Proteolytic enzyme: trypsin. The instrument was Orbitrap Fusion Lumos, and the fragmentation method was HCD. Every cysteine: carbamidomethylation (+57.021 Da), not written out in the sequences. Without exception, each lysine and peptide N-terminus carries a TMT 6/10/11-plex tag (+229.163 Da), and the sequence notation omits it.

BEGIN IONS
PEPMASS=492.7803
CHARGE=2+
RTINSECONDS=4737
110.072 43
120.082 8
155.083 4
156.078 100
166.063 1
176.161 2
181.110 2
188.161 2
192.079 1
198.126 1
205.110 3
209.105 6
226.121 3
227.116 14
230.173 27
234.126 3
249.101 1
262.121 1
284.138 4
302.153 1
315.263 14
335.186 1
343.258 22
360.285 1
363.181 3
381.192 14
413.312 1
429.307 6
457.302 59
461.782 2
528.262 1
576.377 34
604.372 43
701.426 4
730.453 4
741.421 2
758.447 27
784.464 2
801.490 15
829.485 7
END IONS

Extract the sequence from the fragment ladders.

Precursor neutral mass is 983.546 Da (m/z 492.7803, charge state 2+).

Here is the y series, read from the C-terminus and starting from water plus a proton (19.018):
y1 156.078: +137.060 = H
y2 227.116: +71.038 = A
y3 284.138: +57.022 = G
y4 381.192: +97.054 = P
y5 528.262: +147.070 = F
From: last y ion; to: whole peptide (MH+); difference: 456.29 = possibly A + R, or L/I + N, or Q + V, after taking off the terminal +229.16 (order not shown)

b ions, from the N-terminus, starting at a proton (1.007):
b1 343.258: +342.251 = L/I with the terminal +229.16
b2 457.302: +114.044 = N
b3 604.372: +147.070 = F
b4 701.426: +97.054 = P
b5 758.447: +57.021 = G
b6 829.485: +71.038 = A
From the final b ion to the whole peptide (MH+ minus water): 137.06 = H

Assigned peptide INFPGAH, theoretical mass 983.539 Da. Note that the steps do not separate L from I.

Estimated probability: 99%
Matched peaks: [(110.07, "imm H"), (120.08, "imm F"), (155.08, "internal-PG"), (156.08, "y1"), (209.11, "y2-H2O"), (226.12, "internal-PGA"), (227.12, "y2"), (230.17, "whole tag"), (234.13, "internal-NF-CO"), (262.12, "internal-NF"), (284.14, "y3"), (302.15, "internal-FPG"), (315.26, "a1"), (343.26, "b1"), (363.18, "y4-H2O"), (381.19, "y4"), (429.31, "a2"), (457.30, "b2"), (528.26, "y5"), (576.38, "a3"), (604.37, "b3"), (701.43, "b4"), (730.45, "a5"), (741.42, "b5-NH3"), (758.45, "b5"), (801.49, "a6"), (829.49, "b6")]